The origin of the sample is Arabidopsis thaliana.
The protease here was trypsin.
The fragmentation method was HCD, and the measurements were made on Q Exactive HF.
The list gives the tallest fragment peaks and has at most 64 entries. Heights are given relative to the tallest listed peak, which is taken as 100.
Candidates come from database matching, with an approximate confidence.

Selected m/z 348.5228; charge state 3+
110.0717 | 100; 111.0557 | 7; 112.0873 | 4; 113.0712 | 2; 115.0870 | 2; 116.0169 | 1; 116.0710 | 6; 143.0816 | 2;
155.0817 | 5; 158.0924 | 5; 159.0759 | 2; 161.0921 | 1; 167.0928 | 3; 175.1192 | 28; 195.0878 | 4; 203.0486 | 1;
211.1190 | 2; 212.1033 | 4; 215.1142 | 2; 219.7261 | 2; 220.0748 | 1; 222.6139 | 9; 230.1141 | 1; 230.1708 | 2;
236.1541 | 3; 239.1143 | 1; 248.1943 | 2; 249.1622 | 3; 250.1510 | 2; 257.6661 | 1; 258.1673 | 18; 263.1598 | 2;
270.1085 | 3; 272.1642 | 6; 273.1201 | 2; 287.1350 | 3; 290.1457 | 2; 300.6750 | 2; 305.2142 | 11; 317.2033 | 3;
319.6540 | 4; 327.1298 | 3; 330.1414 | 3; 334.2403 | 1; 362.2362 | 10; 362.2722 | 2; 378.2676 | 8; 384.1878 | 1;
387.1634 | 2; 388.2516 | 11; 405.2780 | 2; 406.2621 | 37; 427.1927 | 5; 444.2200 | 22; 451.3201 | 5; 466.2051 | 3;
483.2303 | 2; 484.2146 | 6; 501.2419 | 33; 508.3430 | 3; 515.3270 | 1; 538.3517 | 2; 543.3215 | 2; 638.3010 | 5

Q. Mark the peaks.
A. {"175.1192": "y1+", "290.1457": "y2+", "444.2200": "y4+", "222.6139": "y4++", "501.2419": "y5+", "638.3010": "y6+", "319.6540": "y6++", "406.2621": "b1+", "543.3215": "b2+", "272.1642": "b2++", "300.6750": "b3++", "158.0924": "y1-NH3+", "273.1201": "y2-NH3+", "330.1414": "y3-NH3+", "427.1927": "y4-NH3+", "483.2303": "y5-H2O+", "484.2146": "y5-NH3+", "263.1598": "b2-H2O++", "378.2676": "a1+", "515.3270": "a2+", "155.0817": "int(GP)", "167.0928": "int(HG-CO)", "195.0878": "int(HG)", "212.1033": "int(GPG)", "270.1085": "int(PGD)", "327.1298": "int(GPGD)", "110.0717": "H immonium", "112.0873": "R-NH3 immonium", "305.2142": "intact tag"}

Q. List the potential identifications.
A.
  [+304.2071]-THGPGDR (98%)

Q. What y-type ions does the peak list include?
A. y1, y2, y4, y5 and y6.

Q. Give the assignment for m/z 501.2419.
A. m/z 501.2419 is labelled y5+, which refers to the last 5 residues (GPGDR), charge 1+.

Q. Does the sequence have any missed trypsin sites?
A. None.